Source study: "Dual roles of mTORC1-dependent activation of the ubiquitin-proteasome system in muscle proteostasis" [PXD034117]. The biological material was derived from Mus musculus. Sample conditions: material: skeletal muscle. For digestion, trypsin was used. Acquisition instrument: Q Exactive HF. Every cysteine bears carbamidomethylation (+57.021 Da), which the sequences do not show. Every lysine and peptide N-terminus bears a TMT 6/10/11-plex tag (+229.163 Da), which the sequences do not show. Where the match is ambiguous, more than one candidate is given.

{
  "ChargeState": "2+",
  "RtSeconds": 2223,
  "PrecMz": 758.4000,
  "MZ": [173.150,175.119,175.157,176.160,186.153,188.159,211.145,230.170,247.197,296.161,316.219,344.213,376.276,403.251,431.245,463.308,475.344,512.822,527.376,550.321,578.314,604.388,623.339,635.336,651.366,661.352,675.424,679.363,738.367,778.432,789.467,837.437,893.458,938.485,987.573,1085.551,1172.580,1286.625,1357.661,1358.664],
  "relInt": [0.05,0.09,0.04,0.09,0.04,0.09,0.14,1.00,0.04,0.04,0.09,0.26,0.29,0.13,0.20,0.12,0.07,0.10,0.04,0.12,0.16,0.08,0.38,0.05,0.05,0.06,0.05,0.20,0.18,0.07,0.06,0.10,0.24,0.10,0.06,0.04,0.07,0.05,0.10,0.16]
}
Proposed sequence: NSFTVDCSK
Estimated confidence: almost certain
Chemical formula: C59[13C]8H108N14[15N]2O21S; Calculated mass: 1514.7805 Da; Error: +3.3 ppm; Matched intensity: 73%; Backbone bonds with an ion: 8 of 8; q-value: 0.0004; Source protein: Filamin-C (Flnc, Q8VHX6); Position in protein: 2655-2663; Protein's organism: Mus musculus; Order not fixed by the main ion series: none
Ions assigned: cleaved tag at 230.170 | y(3) at 623.339 | y(1) at 376.276 | b(1) at 344.213 | b(6) at 893.458 | b(4) at 679.363 | b(2) at 431.245 | y(4) at 738.367 | b(3) at 578.314 | a(2) at 403.251 | a(3) at 550.321 | y(2) at 463.308 | y(6) at 938.485 | y(5) at 837.437 | a(1) at 316.219 | b(5) at 778.432 | y(8) at 1172.580 | b(4)-H2O at 661.352 | a(4) at 651.366 | y(7) at 1085.551